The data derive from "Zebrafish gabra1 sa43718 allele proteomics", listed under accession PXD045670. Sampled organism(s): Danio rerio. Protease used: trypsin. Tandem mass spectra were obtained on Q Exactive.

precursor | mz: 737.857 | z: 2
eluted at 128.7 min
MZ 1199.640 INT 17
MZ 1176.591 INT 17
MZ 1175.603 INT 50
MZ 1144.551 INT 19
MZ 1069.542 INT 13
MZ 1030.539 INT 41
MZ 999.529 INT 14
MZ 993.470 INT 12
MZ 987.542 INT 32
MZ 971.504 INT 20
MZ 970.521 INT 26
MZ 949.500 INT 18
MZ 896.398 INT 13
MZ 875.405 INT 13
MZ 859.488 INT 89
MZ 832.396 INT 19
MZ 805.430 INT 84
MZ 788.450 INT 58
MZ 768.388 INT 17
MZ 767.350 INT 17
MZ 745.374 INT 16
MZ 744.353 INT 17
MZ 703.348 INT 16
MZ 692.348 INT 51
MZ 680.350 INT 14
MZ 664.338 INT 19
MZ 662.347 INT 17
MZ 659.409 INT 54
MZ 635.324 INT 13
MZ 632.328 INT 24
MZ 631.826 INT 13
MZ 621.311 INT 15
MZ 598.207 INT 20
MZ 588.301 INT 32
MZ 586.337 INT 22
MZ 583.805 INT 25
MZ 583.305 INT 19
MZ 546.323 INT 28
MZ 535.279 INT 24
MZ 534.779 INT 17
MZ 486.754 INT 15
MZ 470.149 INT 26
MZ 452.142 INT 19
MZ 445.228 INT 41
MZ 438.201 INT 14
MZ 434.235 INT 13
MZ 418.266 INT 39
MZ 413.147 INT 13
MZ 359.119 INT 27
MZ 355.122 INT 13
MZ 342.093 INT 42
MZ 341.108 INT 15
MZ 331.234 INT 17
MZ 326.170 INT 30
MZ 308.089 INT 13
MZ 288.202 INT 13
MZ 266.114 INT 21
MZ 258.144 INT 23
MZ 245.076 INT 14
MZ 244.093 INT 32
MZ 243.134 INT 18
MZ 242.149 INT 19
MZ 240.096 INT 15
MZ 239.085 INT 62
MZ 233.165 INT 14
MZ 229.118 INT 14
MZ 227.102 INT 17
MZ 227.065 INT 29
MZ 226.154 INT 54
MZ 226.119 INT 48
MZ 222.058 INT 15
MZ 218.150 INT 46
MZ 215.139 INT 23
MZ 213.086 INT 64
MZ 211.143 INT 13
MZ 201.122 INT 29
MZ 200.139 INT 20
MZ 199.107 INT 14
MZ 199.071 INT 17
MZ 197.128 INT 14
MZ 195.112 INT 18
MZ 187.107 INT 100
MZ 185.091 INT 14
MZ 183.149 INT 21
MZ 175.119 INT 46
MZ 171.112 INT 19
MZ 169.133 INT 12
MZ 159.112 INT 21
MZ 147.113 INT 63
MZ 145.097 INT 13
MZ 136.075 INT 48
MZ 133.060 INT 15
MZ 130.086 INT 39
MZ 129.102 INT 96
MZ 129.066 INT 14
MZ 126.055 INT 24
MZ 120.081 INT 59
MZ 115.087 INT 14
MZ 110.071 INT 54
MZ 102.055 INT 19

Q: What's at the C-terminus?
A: Lysine, symbol K.

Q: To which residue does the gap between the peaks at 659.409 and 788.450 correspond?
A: Here the gap is 129.041, a match for glutamate (E) with its residue mass of 129.043.

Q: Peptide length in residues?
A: It contains 13 residues.

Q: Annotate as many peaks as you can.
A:
- a1, 102.055
- y1-H2O, 129.102
- y1-NH3, 130.086
- y1, 147.113
- y2-H2O, 200.139
- y2-NH3, 201.122
- y2, 218.150
- b2-H2O, 227.065
- b2, 245.076
- y3, 331.234
- b3-H2O, 342.093
- int DDQ, 359.119
- y4, 418.266
- b4-H2O, 470.149
- y5, 546.323
- b5-H2O, 598.207
- y6, 659.409
- y7, 788.450
- y8, 859.488
- y9-NH3, 970.521
- y9, 987.542

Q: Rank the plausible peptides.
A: EDDQQAELQSIAK, near certain, 99%

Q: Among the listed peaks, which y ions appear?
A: y1, y2, y3, y4, y5, y6, y7, y8 and y9.

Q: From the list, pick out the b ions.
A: b2.